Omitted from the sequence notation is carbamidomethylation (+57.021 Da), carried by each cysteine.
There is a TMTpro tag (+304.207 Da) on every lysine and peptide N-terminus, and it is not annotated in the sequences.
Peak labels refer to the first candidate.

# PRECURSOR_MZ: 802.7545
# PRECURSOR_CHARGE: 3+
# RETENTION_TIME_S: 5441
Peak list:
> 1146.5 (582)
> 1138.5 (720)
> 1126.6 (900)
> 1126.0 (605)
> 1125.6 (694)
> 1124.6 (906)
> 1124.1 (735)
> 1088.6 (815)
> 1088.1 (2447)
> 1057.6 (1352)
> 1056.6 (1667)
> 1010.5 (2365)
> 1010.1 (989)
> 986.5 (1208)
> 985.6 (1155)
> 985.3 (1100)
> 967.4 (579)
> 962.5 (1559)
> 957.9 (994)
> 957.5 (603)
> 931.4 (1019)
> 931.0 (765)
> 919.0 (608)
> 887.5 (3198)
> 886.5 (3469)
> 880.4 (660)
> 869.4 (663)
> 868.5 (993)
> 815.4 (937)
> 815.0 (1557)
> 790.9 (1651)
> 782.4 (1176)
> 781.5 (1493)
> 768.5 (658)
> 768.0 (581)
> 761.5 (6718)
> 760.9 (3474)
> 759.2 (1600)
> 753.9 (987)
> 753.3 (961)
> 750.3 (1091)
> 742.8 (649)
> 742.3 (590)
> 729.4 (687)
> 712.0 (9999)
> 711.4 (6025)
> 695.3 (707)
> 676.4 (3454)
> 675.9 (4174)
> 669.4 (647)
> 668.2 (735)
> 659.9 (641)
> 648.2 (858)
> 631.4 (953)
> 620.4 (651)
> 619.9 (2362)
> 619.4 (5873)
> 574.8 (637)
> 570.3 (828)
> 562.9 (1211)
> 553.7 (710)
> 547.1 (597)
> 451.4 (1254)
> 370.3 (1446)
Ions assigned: 370.3 = y3, 570.3 = y5, 619.4 = b8++, 675.9 = b9++, 711.4 = b10++, 760.9 = b11++, 781.5 = y7-H2O, 868.5 = y8-H2O, 886.5 = y8, 919.0 = b14++, 962.5 = b15++, 985.6 = y9, 1010.1 = b16-H2O++, 1056.6 = y10, 1057.6 = y10 M+1, 1124.6 = b7, 1125.6 = b7 M+1
Proposed sequence: FVNDDTQLLAVSNDSIHTL
Probability correct: 90%
PTMs: only the fixed ones
Molecular formula: C99[13C]7H169N25[15N]2O36
Calculated monoisotopic mass: 2405.2399 Da
Error: +0.7 ppm
Matched intensity: 36%
Bonds covered: 8 of 18
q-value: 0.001
Neutral mass: 2405.242 Da
Termini: one end was not made by the enzyme

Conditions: The biological source of the sample is Streptomyces formicae. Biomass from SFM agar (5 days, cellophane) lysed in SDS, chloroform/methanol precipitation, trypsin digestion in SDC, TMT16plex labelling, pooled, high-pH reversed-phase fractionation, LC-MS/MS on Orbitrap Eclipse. Sample conditions: material: whole-cell biomass; medium: SFM agar; time: 5 days growth. Protein cleavage by trypsin. Fragment spectra were generated by CID and measured on Orbitrap Eclipse. Fragment m/z values are accurate only to about 0.5.